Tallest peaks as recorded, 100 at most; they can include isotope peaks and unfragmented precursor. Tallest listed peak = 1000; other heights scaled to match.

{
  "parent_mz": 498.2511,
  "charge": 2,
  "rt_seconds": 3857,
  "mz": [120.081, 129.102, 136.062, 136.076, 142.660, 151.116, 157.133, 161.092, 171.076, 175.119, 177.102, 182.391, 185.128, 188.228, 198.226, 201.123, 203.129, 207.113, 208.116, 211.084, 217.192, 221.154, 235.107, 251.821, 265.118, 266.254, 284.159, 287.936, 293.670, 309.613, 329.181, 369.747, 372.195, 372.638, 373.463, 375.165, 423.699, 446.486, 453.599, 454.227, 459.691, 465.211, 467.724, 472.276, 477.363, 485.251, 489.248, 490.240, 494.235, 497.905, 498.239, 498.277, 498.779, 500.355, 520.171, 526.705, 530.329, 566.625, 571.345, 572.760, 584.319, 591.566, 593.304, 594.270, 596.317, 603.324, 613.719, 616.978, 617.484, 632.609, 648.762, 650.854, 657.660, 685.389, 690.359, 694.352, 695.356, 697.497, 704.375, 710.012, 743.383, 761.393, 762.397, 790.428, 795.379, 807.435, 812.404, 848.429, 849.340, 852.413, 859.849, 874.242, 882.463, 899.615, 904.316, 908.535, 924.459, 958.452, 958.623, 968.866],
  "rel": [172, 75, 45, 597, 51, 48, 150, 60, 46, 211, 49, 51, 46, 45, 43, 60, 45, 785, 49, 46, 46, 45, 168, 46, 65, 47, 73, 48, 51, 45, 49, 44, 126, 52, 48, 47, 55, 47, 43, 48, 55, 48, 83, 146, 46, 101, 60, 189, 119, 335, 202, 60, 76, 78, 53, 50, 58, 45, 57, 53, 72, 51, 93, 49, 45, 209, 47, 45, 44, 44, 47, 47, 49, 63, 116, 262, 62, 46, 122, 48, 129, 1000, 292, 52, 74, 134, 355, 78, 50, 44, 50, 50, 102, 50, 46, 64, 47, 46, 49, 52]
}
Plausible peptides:
* AYGTIWER | 99%
Formula: C46H66N12O13
Calculated monoisotopic mass: 994.4872 Da
Precursor error: +0.4 ppm
Share of listed intensity explained: 40%
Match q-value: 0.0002
Protein: Phosphoglycerate mutase (CHLRE_13g564000v5, A0A2K3CZ43)
Location: 118-125
Identified fragments: 136.076 -> imm Y, 175.119 -> y1, 207.113 -> a2, 208.116 -> a2 M+1, 235.107 -> b2, 372.195 -> y6-H2O²⁺, 375.165 -> b4-H2O, 489.248 -> p-H2O²⁺, 490.240 -> y3, 603.324 -> y4, 704.375 -> y5, 743.383 -> y6-H2O, 761.393 -> y6, 762.397 -> y6 M+1, 924.459 -> y7

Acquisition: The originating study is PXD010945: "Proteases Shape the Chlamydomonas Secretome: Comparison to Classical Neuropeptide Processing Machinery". The sample comes from Chlamydomonas reinhardtii. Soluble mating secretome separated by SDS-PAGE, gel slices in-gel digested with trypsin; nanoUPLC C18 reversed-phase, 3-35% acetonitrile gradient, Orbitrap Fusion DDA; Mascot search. Recorded for this sample: material: soluble secretome of mating gametes; extract: SDS-PAGE gel slice, tryptic digest. The digestion used trypsin. MS/MS acquired on Orbitrap Fusion.